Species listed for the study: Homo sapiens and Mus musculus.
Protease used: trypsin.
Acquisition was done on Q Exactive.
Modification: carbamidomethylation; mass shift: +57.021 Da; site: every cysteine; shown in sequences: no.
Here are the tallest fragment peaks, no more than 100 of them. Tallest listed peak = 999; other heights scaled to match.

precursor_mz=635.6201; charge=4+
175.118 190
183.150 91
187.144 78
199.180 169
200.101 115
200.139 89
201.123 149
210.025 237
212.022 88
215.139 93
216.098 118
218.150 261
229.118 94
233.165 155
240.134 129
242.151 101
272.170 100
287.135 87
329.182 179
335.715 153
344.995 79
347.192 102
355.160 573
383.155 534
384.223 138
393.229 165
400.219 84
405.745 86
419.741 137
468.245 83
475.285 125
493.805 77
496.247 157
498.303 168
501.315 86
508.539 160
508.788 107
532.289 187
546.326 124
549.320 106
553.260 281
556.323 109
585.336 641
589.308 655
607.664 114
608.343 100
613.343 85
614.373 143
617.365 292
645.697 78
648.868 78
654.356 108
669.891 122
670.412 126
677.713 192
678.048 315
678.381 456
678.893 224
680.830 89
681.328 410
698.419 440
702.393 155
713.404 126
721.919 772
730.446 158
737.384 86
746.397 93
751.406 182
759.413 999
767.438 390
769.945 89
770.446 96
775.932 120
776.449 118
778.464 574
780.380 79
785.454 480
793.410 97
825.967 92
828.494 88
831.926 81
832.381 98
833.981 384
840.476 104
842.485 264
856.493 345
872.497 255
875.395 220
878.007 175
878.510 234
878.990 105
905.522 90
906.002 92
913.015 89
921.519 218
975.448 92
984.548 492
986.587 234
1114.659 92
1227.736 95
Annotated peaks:
721.919 y13++
585.336 b5
778.464 y14++
984.548 b9
785.454 b7
698.419 b6
767.438 b7-H2O
833.981 y15-NH3++
856.493 b8
617.365 y6
842.485 y15++
218.150 y2
986.587 y9
878.510 y16++ iso1
921.519 y17++
329.182 y3-H2O
878.007 y16++
498.303 b4
393.229 b7++
730.446 y7
201.123 y2-NH3
614.373 y11++
384.223 b7-H2O++
419.741 b8-H2O++
713.404 b13++
475.285 y4
546.326 y5
669.891 y12-NH3++
216.098 int(SQ)
200.101 int(AQ)
549.320 b10++
347.192 y3
242.151 int(QL)
770.446 y14-NH3++ iso1
1227.736 y11
229.118 int(ID)
1114.659 y10
905.522 b16++
913.015 y17-NH3++
200.139 y2-H2O
769.945 y14-NH3++
828.494 a8
287.135 int(SAQ)
400.219 int(LSAQ)
493.805 y9++
Putative peptide: IRIDSLSAQLSQLQKQLAAKEAK
Match confidence: 99%
Modifications: none
Formula: C110H195N33O35
Calculated monoisotopic mass: 2538.4493 Da
Precursor error: +0.8 ppm
Explained intensity: 49%
Bond coverage: 16 of 22
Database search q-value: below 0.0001
Precursor neutral mass: 2538.451 Da
Residues the ladder does not order: I1-D4, S11-Q12, K15-Q16, A22-K23